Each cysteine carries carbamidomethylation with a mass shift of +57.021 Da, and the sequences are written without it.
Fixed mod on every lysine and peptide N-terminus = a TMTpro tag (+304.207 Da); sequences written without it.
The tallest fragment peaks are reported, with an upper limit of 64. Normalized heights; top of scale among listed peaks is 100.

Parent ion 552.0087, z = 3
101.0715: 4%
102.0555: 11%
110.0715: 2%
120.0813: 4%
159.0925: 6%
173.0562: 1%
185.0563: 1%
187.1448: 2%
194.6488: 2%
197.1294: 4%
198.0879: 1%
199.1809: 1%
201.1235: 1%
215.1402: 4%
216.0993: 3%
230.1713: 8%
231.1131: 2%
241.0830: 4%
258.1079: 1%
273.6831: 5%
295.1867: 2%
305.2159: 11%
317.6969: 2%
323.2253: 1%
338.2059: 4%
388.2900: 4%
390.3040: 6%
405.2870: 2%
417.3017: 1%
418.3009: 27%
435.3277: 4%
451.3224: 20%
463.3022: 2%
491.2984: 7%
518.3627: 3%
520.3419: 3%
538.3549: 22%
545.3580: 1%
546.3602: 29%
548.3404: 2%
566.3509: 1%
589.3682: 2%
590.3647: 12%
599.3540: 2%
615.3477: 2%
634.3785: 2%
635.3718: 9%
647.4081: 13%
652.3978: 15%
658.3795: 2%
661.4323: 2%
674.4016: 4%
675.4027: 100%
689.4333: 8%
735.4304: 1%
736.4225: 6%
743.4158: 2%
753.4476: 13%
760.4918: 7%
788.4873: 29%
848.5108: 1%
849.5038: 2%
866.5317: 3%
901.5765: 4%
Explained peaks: 101.0715 imm(Q); 102.0555 imm(E); 187.1448 internal-LT-CO; 197.1294 internal-LT-H2O; 198.0879 internal-TN-H2O; 215.1402 internal-LT; 216.0993 internal-TN; 258.1079 internal-QE; 305.2159 whole tag; 317.6969 y(3)-H2O^2; 390.3040 a(1); 418.3009 b(1); 451.3224 y(1); 518.3627 a(2); 520.3419 y(2)-H2O; 538.3549 y(2); 546.3602 b(2); 635.3718 y(3)-NH3; 647.4081 a(3); 652.3978 y(3); 658.3795 b(3)-NH3; 675.4027 b(3); 735.4304 y(4)-H2O; 736.4225 y(4)-NH3; 753.4476 y(4); 760.4918 a(4); 788.4873 b(4); 849.5038 y(5)-NH3; 866.5317 y(5); 901.5765 b(5)
Top candidate: LQEILTNSK - 99%
Modifications: only the fixed ones
Calculated mass: 1652.9958 Da
Explained intensity: 77%
Cleavages seen: 8 of 8
Taxon: Mus musculus
Stretches of unproven order: none

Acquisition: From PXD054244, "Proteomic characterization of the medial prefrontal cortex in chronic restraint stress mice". Source organism: Mus musculus. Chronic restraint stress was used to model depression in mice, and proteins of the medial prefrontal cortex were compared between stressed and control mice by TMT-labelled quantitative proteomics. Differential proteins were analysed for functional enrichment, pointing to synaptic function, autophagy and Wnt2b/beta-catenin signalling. Sample conditions: material: medial prefrontal cortex. The digestion used trypsin. The instrument in this experiment was Orbitrap Fusion Lumos.